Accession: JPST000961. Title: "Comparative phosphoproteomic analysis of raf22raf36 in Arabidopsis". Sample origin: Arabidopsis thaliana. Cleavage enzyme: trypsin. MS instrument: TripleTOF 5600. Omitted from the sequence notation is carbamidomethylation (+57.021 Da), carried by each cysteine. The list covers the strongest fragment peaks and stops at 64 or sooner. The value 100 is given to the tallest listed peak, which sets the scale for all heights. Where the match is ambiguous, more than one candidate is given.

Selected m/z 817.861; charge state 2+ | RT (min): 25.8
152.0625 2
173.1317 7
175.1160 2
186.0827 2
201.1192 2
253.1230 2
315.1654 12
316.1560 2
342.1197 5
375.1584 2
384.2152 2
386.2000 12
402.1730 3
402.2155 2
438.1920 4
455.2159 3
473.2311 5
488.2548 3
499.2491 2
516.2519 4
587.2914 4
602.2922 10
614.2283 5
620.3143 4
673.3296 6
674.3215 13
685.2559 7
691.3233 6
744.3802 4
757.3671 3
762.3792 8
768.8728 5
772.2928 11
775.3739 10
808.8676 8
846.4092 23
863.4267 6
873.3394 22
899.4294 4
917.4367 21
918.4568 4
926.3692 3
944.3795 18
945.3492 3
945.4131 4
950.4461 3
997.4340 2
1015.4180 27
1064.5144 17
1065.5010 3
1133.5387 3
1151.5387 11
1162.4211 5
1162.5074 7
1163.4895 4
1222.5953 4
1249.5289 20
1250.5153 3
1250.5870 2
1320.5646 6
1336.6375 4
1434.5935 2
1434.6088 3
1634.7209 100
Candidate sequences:
1. SLNASFAATSANSAS[Phospho]R: 80%
2. SLNASFAATSANS[Phospho]ASR: 20%
Matched peaks for the first candidate:
a2 173.1317
y1 175.1160
b3 315.1654
y2 342.1197
b4 386.2000
y4-H3PO4 402.2155
b5-H2O 455.2159
b5 473.2311
y5-H3PO4 516.2519
y6-H3PO4 587.2914
b6-H2O 602.2922
y5 614.2283
b6 620.3143
b7-H2O 673.3296
b7-NH3 674.3215
y6 685.2559
b8-H2O 744.3802
b8 762.3792
prec-H3PO4 2+ 768.8728
y7 772.2928
y8-H3PO4 775.3739
prec-H2O 2+ 808.8676
b9-NH3 846.4092
b9 863.4267
y8 873.3394
y10-H3PO4 917.4367
y9-H2O 926.3692
y9 944.3795
b10 950.4461
y10 1015.4180
y11-H3PO4 1064.5144
y12-H3PO4 1151.5387
y11 1162.5074
y13-H3PO4 1222.5953
y12 1249.5289
y13 1320.5646
y14-H3PO4 1336.6375
y14 1434.5935
prec 1634.7209